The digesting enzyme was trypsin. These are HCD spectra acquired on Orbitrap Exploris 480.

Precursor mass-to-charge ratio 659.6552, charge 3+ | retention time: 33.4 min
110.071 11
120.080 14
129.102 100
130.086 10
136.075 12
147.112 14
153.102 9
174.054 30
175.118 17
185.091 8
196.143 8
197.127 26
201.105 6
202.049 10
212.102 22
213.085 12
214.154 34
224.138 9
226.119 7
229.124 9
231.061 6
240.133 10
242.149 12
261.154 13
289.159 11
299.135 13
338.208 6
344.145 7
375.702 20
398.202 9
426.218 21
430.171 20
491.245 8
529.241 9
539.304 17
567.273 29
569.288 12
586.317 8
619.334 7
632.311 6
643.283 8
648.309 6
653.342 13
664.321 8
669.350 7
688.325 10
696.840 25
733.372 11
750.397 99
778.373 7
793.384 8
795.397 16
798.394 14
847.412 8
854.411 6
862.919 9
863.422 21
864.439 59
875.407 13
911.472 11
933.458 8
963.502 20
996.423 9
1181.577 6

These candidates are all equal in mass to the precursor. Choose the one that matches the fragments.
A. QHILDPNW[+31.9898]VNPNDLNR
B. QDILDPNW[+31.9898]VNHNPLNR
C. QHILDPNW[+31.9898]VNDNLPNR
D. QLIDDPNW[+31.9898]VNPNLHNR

D, namely QLIDDPNW[+31.9898]VNPNLHNR.

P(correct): 90%
Annotated peaks: 175.118 y1, 289.159 y2, 426.218 y3, 539.304 y4, 653.342 y5, 750.397 y6, 375.702 y6++, 864.439 y7, 963.502 y8, 1181.577 y9, 648.309 y10++, 696.840 y11++, 242.149 b2, 733.372 y6-NH3, 847.412 y7-NH3, 688.325 y11-NH3++, 224.138 b2-H2O, 338.208 b3-NH3, 567.273 b5-H2O, 664.321 b6-H2O, 778.373 b7-H2O, 214.154 a2, 185.091 DP-CO internal, 212.102 PN internal, 213.085 DP internal, 231.061 DD internal, 344.145 IDD internal, 430.171 PNW[+31.9898] internal, 529.241 PNW[+31.9898]V internal, 643.283 PNW[+31.9898]VN internal, 110.071 imm(H)